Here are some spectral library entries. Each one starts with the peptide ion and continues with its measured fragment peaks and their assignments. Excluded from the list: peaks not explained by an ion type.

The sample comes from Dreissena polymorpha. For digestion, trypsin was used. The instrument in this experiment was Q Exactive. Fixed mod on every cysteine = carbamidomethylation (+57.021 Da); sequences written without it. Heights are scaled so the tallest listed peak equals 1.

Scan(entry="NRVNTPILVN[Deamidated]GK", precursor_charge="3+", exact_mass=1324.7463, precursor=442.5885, masses=np.array([129.102,130.086,147.113,204.134,301.151,319.160,418.223,484.263,531.316,557.316,585.308]), heights=np.array([1.000,0.215,0.303,0.262,0.094,0.344,0.138,0.226,0.113,0.127,0.227]), assignment=["y1-H2O","y1-NH3","y1","y2","y3-H2O","y3","y4","b4","y5","a5","b5"])
ID confidence: firm, 99%